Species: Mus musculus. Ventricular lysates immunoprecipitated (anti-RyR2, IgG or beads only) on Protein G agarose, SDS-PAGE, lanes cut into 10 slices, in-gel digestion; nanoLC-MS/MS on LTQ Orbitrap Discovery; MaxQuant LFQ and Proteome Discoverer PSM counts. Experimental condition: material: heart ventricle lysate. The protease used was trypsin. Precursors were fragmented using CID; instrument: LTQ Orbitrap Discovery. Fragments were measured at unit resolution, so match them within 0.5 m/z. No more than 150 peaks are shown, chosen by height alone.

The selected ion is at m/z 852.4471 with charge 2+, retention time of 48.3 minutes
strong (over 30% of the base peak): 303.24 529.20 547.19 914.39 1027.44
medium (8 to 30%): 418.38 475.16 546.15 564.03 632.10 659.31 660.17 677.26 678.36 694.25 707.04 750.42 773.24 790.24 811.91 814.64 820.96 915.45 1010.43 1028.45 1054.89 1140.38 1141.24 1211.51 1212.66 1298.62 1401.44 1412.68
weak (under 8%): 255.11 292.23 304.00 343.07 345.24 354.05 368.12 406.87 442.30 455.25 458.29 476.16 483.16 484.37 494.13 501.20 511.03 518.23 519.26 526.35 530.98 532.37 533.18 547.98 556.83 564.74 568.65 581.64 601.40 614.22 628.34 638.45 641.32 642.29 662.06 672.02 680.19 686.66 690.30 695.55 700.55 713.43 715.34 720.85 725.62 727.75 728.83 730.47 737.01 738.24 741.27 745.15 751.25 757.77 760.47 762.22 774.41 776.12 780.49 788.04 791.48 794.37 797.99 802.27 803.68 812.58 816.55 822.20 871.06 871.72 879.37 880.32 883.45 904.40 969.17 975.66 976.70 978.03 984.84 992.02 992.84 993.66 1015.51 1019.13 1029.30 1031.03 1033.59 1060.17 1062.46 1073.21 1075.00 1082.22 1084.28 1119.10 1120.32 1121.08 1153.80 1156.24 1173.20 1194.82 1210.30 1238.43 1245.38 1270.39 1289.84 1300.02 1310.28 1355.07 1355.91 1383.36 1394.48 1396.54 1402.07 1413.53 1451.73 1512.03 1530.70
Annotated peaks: y2 +KR 303.24, y3 +D 418.38, y5 +YL 694.25, y7 +GY 914.39, y8 +I 1027.44, y9 +I 1140.38, y10 +A 1211.51, y11 +S 1298.62, y13 +GG 1412.68, y13^2 707.04, y14^2 +S 750.42, b6 564.03, b8 +II 790.24, b10 +GY 1010.43, b13 +YLD 1401.44, b5-H2O 475.16, b6-H2O 546.15, b7-H2O 659.31, b7 or y5-NH3 677.26, b5-H2O 13C 476.16, y7 13C 915.45, y8 13C 1028.45, y9 13C 1141.24, y10 13C 1212.66, y13 13C 1413.53
Peptide call: [+57.0215]-FSGGSAIIGYYLDKR
Match confidence: 75%
Alternative assignments: n/a
Observed mass: 1702.880 Da